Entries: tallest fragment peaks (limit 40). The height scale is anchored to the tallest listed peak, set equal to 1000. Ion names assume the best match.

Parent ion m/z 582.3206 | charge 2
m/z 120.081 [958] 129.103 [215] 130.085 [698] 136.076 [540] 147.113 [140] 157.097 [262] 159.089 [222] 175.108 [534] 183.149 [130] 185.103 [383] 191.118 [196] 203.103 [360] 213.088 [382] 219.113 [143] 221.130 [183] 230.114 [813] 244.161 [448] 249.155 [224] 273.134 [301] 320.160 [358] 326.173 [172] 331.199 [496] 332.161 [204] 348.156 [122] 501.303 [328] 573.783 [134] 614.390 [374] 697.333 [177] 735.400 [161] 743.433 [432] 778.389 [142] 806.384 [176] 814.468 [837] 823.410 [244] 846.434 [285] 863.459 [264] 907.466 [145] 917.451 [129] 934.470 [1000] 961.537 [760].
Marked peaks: 147.113 is y1; 331.199 is y3; 501.303 is y5; 614.390 is y6; 743.433 is y7; 814.468 is y8; 961.537 is y9; 203.103 is b2; 129.103 is y1-H2O; 130.085 is y1-NH3; 332.161 is b3-H2O; 175.108 is a2; 191.118 is internal FA-CO; 219.113 is internal FA; 320.160 is internal TFA; 348.156 is internal FAE; 120.081 is F immonium
Proposed peptide: TTFAELGLSPK 99%
Calculated mass: 1162.6234 Da
Precursor error: +2.8 ppm
Matched intensity: 51%
Backbone bonds with an ion: 7 of 10
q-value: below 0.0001
Source protein: DEAD-box ATP-dependent RNA helicase RhpA (BruAb1_0947, Q57DH3)
Position in protein: 2-12
Taxon: Brucella abortus

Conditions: Organism: Brucella abortus. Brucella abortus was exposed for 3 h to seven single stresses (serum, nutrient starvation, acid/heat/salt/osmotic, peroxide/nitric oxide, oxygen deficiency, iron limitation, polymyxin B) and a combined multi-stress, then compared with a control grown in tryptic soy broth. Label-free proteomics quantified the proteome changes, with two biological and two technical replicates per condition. The sample: strain: 104-M; material: cells. Enzymatic digestion was performed using trypsin. Note that the instrument was Q Exactive.